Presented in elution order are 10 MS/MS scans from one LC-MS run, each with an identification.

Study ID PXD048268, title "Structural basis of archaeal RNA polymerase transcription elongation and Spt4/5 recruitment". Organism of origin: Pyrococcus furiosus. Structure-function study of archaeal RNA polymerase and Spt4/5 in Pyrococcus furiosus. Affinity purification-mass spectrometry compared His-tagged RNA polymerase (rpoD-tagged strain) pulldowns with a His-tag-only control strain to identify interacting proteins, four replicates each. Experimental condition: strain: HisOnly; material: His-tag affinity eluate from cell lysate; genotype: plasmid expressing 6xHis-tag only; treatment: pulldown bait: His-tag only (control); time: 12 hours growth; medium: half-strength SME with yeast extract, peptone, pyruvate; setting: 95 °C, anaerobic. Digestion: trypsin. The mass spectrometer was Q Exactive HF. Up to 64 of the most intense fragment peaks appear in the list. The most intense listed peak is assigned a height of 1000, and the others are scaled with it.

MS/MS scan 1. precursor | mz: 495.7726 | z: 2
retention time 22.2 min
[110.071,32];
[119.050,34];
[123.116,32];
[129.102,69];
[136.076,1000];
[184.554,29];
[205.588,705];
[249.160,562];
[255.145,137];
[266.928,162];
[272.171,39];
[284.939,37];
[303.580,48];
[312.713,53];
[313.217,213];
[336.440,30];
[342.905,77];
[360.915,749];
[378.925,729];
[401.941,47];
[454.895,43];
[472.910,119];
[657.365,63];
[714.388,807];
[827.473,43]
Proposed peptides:
* YLGGGVATPR (prob. 90%)
Modified residues: none | Chemical formula: C44H71N13O13 | Measured neutral mass: 989.531 Da
Interpreted peaks: 136.076 -> Imm-Y, 249.160 -> a2, 255.145 -> y2-NH3, 272.171 -> y2, 657.365 -> y7, 714.388 -> y8, 827.473 -> y9

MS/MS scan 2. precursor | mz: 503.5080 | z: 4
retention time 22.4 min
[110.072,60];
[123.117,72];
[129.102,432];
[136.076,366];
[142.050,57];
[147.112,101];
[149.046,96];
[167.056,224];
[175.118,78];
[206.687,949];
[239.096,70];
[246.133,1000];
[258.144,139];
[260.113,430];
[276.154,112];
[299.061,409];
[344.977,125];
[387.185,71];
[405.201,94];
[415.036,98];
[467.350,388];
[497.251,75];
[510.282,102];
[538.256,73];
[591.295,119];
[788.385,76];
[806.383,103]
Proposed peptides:
* KKPEVM(ox)EYAIGGTSVEEK (prob. 90%)
Modified residues: oxidation on M6 | Chemical formula: C87H143N21O31S | Species: Pyrococcus furiosus | Measured neutral mass: 2010.003 Da
Interpreted peaks: 129.102 -> b2(2+), 136.076 -> Imm-Y, 147.112 -> y1, 258.144 -> y2-H2O, 276.154 -> y2, 387.185 -> y3-H2O, 405.201 -> y3, 538.256 -> b9-NH3(2+), 591.295 -> y5, 788.385 -> y8-H2O, 806.383 -> y8

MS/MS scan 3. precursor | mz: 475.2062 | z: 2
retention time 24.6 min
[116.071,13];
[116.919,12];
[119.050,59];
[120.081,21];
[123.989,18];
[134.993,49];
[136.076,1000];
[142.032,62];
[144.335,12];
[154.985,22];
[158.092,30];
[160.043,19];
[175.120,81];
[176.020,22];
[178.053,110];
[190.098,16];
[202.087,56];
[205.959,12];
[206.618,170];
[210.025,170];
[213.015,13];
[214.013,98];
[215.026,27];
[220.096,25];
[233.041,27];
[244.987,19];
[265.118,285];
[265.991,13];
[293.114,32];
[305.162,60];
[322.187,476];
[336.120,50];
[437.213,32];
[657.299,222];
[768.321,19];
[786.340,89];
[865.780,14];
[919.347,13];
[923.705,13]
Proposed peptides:
* YEGYDFR (prob. 99%)
Modified residues: none | Chemical formula: C44H56N10O14 | Species: Pyrococcus furiosus | Measured neutral mass: 948.398 Da
Interpreted peaks: 120.081 -> Imm-F, 136.076 -> Imm-Y, 158.092 -> y1-NH3, 175.120 -> y1, 265.118 -> a2, 293.114 -> b2, 305.162 -> y2-NH3, 322.187 -> y2, 336.120 -> int. GYD, 437.213 -> y3, 657.299 -> y5, 768.321 -> y6-H2O, 786.340 -> y6

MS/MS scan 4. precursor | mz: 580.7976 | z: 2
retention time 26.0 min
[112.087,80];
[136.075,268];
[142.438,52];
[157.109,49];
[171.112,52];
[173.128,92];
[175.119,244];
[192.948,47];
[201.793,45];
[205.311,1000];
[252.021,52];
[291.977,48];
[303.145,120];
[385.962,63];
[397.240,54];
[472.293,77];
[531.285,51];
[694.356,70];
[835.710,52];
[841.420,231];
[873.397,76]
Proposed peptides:
* YRFYENIR (prob. 99%)
Modified residues: none | Chemical formula: C54H77N15O14 | Species: Pyrococcus furiosus | Measured neutral mass: 1159.581 Da
Interpreted peaks: 112.087 -> Imm-R-NH3, 136.075 -> Imm-Y, 157.109 -> y1-H2O, 175.119 -> y1, 303.145 -> b2-NH3, 531.285 -> y4, 694.356 -> y5, 841.420 -> y6, 873.397 -> b6

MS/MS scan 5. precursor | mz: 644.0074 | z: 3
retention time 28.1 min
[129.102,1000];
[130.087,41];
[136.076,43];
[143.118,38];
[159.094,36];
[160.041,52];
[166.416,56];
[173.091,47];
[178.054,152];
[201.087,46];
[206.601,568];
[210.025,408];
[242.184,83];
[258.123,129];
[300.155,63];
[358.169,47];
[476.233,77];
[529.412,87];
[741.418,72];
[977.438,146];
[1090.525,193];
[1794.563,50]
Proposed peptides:
* LKAEGLEVIEDEKAEEK (prob. 90%)
Modified residues: none | Chemical formula: C83H140N20O32 | Species: Pyrococcus furiosus | Measured neutral mass: 1929.000 Da
Interpreted peaks: 129.102 -> y1-H2O, 130.087 -> y1-NH3, 242.184 -> b2, 476.233 -> y4, 741.418 -> b7, 977.438 -> y8, 1090.525 -> y9

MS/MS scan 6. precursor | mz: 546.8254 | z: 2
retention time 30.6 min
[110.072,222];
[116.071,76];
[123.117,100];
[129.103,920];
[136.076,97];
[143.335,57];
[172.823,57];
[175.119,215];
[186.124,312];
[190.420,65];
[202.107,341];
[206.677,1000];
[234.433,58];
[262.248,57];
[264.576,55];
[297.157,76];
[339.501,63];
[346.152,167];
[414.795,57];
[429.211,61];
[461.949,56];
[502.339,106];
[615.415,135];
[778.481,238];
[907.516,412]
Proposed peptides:
* GKEYLLTLR (prob. 99%)
Modified residues: none | Chemical formula: C50H85N13O14 | Species: Pyrococcus furiosus | Measured neutral mass: 1091.636 Da
Interpreted peaks: 136.076 -> Imm-Y, 175.119 -> y1, 186.124 -> b2, 297.157 -> b3-H2O, 502.339 -> y4, 615.415 -> y5, 778.481 -> y6, 907.516 -> y7

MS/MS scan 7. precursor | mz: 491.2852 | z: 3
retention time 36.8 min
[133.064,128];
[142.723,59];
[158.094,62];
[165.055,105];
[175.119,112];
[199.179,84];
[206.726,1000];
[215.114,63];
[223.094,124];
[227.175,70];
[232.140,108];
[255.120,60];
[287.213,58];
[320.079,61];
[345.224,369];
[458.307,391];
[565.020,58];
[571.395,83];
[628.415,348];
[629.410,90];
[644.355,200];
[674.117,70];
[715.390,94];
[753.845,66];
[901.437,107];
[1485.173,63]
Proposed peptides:
* M(ox)RIINAEGLILGR (prob. 99%)
Modified residues: oxidation on M1 | Chemical formula: C63H114N20O18S | Species: Pyrococcus furiosus | Measured neutral mass: 1470.834 Da
Interpreted peaks: 158.094 -> y1-NH3, 175.119 -> y1, 199.179 -> int. II-CO, 215.114 -> y2-NH3, 227.175 -> int. II, 232.140 -> y2, 345.224 -> y3, 458.307 -> y4, 571.395 -> y5, 628.415 -> y6, 644.355 -> b5, 715.390 -> b6

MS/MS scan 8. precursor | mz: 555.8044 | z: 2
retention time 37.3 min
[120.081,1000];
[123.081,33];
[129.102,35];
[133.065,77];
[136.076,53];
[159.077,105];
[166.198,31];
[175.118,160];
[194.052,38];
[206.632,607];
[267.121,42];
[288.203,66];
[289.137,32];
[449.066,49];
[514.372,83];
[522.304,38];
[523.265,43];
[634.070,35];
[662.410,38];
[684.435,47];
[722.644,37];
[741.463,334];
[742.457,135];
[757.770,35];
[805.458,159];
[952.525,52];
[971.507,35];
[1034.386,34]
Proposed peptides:
* TGFGSM(ox)LLIR (prob. 99%)
Modified residues: oxidation on M6 | Chemical formula: C49H83N13O14S | Species: Pyrococcus furiosus | Measured neutral mass: 1109.594 Da
Interpreted peaks: 120.081 -> Imm-F, 159.077 -> b2, 175.118 -> y1, 288.203 -> y2, 514.372 -> y4, 684.435 -> y6-CH4SO, 741.463 -> y7-CH4SO, 805.458 -> y7, 952.525 -> y8

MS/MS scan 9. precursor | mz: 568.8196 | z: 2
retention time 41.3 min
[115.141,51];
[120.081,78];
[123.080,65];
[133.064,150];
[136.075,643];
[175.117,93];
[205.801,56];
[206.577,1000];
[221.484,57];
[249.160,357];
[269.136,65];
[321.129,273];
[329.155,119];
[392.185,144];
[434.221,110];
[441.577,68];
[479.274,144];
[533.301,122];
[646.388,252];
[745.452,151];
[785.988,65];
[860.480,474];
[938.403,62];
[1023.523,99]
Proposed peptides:
* IYDVLSSLAR (prob. 99%)
Modified residues: none | Chemical formula: C51H85N13O16 | Species: Pyrococcus furiosus | Measured neutral mass: 1135.625 Da
Interpreted peaks: 136.075 -> Imm-Y, 175.117 -> y1, 249.160 -> a2, 392.185 -> b3, 533.301 -> y5, 646.388 -> y6, 745.452 -> y7, 860.480 -> y8

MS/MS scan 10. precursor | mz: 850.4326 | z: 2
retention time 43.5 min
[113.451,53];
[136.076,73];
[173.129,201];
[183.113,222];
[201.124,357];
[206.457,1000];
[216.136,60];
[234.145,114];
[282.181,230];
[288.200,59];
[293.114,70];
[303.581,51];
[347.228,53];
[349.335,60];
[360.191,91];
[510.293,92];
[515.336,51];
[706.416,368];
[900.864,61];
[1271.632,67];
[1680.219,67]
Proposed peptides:
* VTVESYEWPVYLSK (prob. 90%)
Modified residues: none | Chemical formula: C81H118N16O24 | Species: Pyrococcus furiosus | Measured neutral mass: 1698.851 Da
Interpreted peaks: 136.076 -> Imm-Y, 173.129 -> a2, 183.113 -> b2-H2O, 201.124 -> b2, 216.136 -> y2-H2O, 234.145 -> y2, 282.181 -> b3-H2O, 293.114 -> int. YE, 347.228 -> y3, 360.191 -> int. PVY, 510.293 -> y4, 706.416 -> y6, 1271.632 -> y10